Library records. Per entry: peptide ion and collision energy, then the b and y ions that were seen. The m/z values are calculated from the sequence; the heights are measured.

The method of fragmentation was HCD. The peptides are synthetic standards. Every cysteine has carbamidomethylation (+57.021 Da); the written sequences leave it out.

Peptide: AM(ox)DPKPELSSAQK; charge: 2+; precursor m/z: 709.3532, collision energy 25
147.113 (9) "y1"; 219.080 (9) "b2"; 275.171 (9) "y2"
334.107 (45) "b3"; 346.208 (4) "y3"; 430.230 (1) "y8(2+)"
433.241 (3) "y4"; 520.273 (4) "y5"; 542.803 (100) "y10(2+)"
559.254 (5) "b5"; 600.317 (11) "y11(2+)"; 633.357 (4) "y6"
636.300 (4) "b12(2+)"; 673.835 (1) "y12(2+)"; 785.350 (4) "b7"
859.452 (43) "y8"; 898.434 (5) "b8"; 985.466 (1) "b9"
987.547 (1) "y9"; 1072.498 (3) "b10"; 1084.600 (47) "y10"
1143.535 (9) "b11"; 1199.627 (5) "y11"; 1271.594 (9) "b12"

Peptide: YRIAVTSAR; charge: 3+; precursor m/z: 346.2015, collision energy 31
167.098 (2) "y3(2+)"; 175.119 (45) "y1"; 217.622 (4) "y4(2+)"
246.156 (19) "y2"; 320.172 (38) "b2"; 333.188 (67) "y3"
352.708 (2) "b6(2+)"; 433.256 (33) "b3"; 434.236 (100) "y4"
437.267 (2) "y8(2+)"; 504.293 (94) "b4"; 533.304 (10) "y5"
603.361 (22) "b5"

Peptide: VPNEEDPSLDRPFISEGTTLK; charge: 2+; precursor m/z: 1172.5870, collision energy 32
147.113 (13) "y1"; 197.128 (9) "b2"; 260.197 (13) "y2"
311.171 (9) "b3"; 361.245 (17) "y3"; 440.214 (17) "b4"
519.314 (22) "y5"; 569.257 (9) "b5"; 624.851 (4) "y11(2+)"
648.356 (9) "y6"; 684.284 (91) "b6"; 735.388 (22) "y7"
830.949 (100) "y15(2+)"; 888.462 (4) "y16(2+)"; 952.984 (4) "y17(2+)"
1017.505 (4) "y18(2+)"; 1042.992 (4) "b19(2+)"; 1074.526 (9) "y19(2+)"
1092.594 (13) "y10"; 1096.479 (9) "b10"; 1123.053 (39) "y20(2+)"
1248.695 (26) "y11"; 1252.580 (9) "b11"; 1609.786 (4) "b14"
1660.891 (61) "y15"

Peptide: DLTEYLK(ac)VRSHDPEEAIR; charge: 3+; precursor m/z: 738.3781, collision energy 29
175.119 (8) "y1"; 229.118 (35) "b2"; 330.166 (10) "b3"
459.209 (3) "b4"; 483.736 (2) "y8(2+)"; 488.283 (7) "y4"
605.302 (9) "y10(2+)"; 622.272 (5) "b5"; 654.836 (17) "y11(2+)"
714.378 (97) "y6"; 739.889 (51) "y12(2+)"; 750.378 (23) "b12(2+)"
796.431 (73) "y13(2+)"; 829.405 (9) "y7"; 877.963 (84) "y14(2+)"
942.484 (87) "y15(2+)"; 993.008 (100) "y16(2+)"

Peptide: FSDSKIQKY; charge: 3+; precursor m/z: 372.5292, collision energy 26
182.081 (16) "y1"; 235.108 (5) "b2"; 276.163 (1) "y4(2+)"
310.176 (12) "y2"; 340.211 (3) "y5(2+)"; 350.135 (1) "b3"
383.727 (37) "y6(2+)"; 438.235 (5) "y3"; 441.240 (28) "y7(2+)"
484.756 (100) "y8(2+)"; 551.319 (11) "y4"; 679.414 (4) "y5"
766.446 (9) "y6"; 881.473 (2) "y7"

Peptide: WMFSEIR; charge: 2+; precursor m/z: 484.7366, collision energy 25
175.119 (4) "y1"; 288.203 (12) "y2"; 318.127 (15) "b2"
417.246 (3) "y3"; 465.195 (1) "b3"; 504.278 (21) "y4"
651.346 (100) "y5"; 782.387 (35) "y6"

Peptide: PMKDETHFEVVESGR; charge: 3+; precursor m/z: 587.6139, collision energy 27
175.119 (5) "y1"; 229.101 (16) "b2"; 232.140 (2) "y2"
319.172 (10) "y3"; 357.195 (2) "b3"; 420.189 (26) "b7(2+)"
448.215 (15) "y4"; 461.735 (2) "y8(2+)"; 472.222 (6) "b4"
493.724 (22) "b8(2+)"; 530.265 (9) "y9(2+)"; 547.283 (26) "y5"
558.245 (36) "b9(2+)"; 580.788 (18) "y10(2+)"; 601.265 (7) "b5"
607.779 (23) "b10(2+)"; 645.310 (9) "y11(2+)"; 646.352 (28) "y6"
657.313 (9) "b11(2+)"; 702.823 (35) "y12(2+)"; 721.835 (5) "b12(2+)"
766.871 (100) "y13(2+)"; 775.394 (36) "y7"; 832.391 (49) "y14(2+)"
839.372 (6) "b7"; 922.463 (23) "y8"; 1289.612 (2) "y11"

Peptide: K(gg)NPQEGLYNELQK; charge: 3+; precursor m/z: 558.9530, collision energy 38
147.113 (38) "y1"; 227.624 (5) "b3(2+)"; 275.171 (44) "y2"
291.653 (4) "b4(2+)"; 356.175 (7) "b5(2+)"; 357.188 (78) "b2"
384.685 (2) "b6(2+)"; 388.255 (45) "y3"; 397.706 (4) "y6(2+)"
454.241 (6) "b3"; 517.298 (34) "y4"; 582.299 (32) "b4"
611.309 (3) "y10(2+)"; 631.341 (81) "y5"; 711.342 (7) "b5"
768.363 (48) "b6"; 794.404 (100) "y6"; 881.448 (16) "b7"
907.488 (10) "y7"; 964.510 (22) "y8"; 1044.511 (3) "b8"
1093.552 (13) "y9"

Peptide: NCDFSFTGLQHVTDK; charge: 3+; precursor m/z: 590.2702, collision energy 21
147.113 (3) "y1"; 275.081 (34) "b2"; 363.187 (4) "y3"
364.190 (2) "y6(2+)"; 390.108 (7) "b3"; 420.732 (1) "y7(2+)"
449.243 (7) "y8(2+)"; 462.256 (1) "y4"; 499.767 (10) "y9(2+)"
537.176 (3) "b4"; 573.301 (19) "y10(2+)"; 599.315 (5) "y5"
616.817 (35) "y11(2+)"; 624.208 (1) "b5"; 690.351 (54) "y12(2+)"
727.373 (4) "y6"; 747.865 (100) "y13(2+)"; 811.849 (2) "b14(2+)"
827.880 (12) "y14(2+)"; 840.457 (1) "y7"; 897.479 (3) "y8"
998.527 (2) "y9"

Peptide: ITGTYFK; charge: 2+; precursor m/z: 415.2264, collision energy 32
147.113 (27) "y1"; 215.139 (17) "b2"; 294.181 (84) "y2"
457.245 (33) "y3"; 558.292 (13) "y4"; 615.314 (60) "y5"
716.361 (100) "y6"

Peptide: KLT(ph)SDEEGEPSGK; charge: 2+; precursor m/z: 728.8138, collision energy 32
147.113 (6) "y1"; 204.134 (17) "y2"; 242.186 (40) "b2"
291.166 (11) "y3"; 388.219 (100) "y4"; 423.200 (7) "b3"
510.232 (1) "b4"; 517.262 (2) "y5"; 574.283 (14) "y6"
625.259 (6) "b5"; 703.326 (9) "y7"; 754.302 (4) "b6"
832.368 (13) "y8"; 883.344 (4) "b7"; 940.366 (2) "b8"
947.395 (10) "y9"; 1034.427 (34) "y10"; 1069.409 (23) "b9"
1215.441 (3) "y11"; 1253.493 (1) "b11"; 1310.515 (1) "b12"
1328.525 (3) "y12"

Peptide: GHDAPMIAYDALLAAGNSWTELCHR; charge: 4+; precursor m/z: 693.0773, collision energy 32
175.119 (19) "y1"; 195.088 (6) "b2"; 310.115 (8) "b3"
312.178 (16) "y2"; 361.668 (19) "b7(2+)"; 381.152 (26) "b4"
397.187 (30) "b8(2+)"; 472.209 (34) "y3"; 478.718 (7) "b9(2+)"
501.235 (5) "y7(2+)"; 536.232 (30) "b10(2+)"; 544.751 (9) "y8(2+)"
571.750 (18) "b11(2+)"; 585.293 (29) "y4"; 601.772 (11) "y9(2+)"
605.293 (7) "y16(3+)"; 609.245 (60) "b6"; 628.292 (6) "b12(2+)"
630.283 (47) "y10(2+)"; 665.802 (61) "y11(2+)"; 701.320 (100) "y12(2+)"
714.335 (28) "y5"; 720.353 (4) "b14(2+)"; 722.329 (66) "b7"
757.862 (70) "y13(2+)"; 793.366 (78) "b8"; 814.404 (27) "y14(2+)"
815.383 (78) "y6"; 849.923 (15) "y15(2+)"; 907.436 (15) "y16(2+)"
956.429 (7) "b9"; 988.968 (8) "y17(2+)"; 1001.462 (34) "y7"
1028.483 (4) "b20(2+)"; 1071.456 (14) "b10"; 1088.494 (29) "y8"
1142.494 (40) "b11"; 1202.537 (12) "y9"; 1255.578 (19) "b12"
1259.559 (27) "y10"; 1330.596 (20) "y11"; 1401.633 (16) "y12"

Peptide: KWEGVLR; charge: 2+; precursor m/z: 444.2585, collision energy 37
175.119 (37) "y1"; 288.203 (6) "y2"; 315.182 (3) "b2"
387.271 (2) "y3"; 444.224 (6) "b3"; 444.293 (53) "y4"
573.336 (80) "y5"; 759.415 (100) "y6"

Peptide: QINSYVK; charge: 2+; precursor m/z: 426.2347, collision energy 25
147.113 (53) "y1"; 242.150 (8) "b2"; 246.181 (32) "y2"
305.663 (9) "y5(2+)"; 409.245 (16) "y3"; 496.277 (39) "y4"
610.320 (100) "y5"; 705.357 (4) "b6"; 723.404 (10) "y6"